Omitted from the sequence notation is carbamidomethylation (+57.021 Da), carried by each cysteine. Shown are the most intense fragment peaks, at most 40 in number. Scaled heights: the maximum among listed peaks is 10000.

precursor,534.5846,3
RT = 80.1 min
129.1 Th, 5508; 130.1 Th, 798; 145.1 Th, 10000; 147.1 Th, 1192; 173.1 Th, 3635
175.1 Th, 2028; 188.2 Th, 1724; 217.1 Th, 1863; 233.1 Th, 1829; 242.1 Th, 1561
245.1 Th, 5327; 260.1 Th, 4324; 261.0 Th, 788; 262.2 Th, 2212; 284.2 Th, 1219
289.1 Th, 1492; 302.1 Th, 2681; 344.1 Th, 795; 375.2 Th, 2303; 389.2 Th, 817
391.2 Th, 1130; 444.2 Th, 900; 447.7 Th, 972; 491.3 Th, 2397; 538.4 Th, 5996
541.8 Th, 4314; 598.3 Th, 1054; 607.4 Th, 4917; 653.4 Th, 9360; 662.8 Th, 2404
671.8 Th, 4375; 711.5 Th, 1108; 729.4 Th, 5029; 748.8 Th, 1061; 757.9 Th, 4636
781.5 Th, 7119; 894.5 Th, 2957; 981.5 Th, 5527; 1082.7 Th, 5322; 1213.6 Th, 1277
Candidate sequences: {"SGDEMTSLKDYISR": "99%"}
Molecular formula: C66H108N18O26S
Theoretical neutral mass: 1600.7403 Da
Precursor error: -5.2 ppm
Cleavages seen: 13 of 13
Stretches of unproven order: none
Peaks accounted for:
145.1 b(2)
175.1 y(1)
188.2 y(3)++
242.1 b(3)-H2O
245.1 y(2)-NH3
260.1 b(3)
262.2 y(2)
375.2 y(3)
389.2 b(4)
391.2 y(6)++
447.7 y(7)++
491.3 y(8)++
538.4 y(4)
541.8 y(9)++
598.3 y(10)-H2O++
607.4 y(10)++
653.4 y(5)
671.8 y(11)++
729.4 y(12)++
748.8 y(13)-H2O++
757.9 y(13)++
781.5 y(6)
894.5 y(7)
981.5 y(8)
1082.7 y(9)
1213.6 y(10)

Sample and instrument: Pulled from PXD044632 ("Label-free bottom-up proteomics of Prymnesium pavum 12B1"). Material from Prymnesium parvum was analysed. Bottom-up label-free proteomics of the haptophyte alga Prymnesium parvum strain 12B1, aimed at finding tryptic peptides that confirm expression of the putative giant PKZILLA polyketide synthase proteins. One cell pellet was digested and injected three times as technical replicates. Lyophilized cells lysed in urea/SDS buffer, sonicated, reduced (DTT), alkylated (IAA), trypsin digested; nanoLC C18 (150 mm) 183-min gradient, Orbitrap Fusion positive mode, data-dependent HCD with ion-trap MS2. Enzyme used for proteolysis: trypsin. Instrument: Orbitrap Fusion, HCD. The fragment scans are low resolution (about ±0.5 m/z).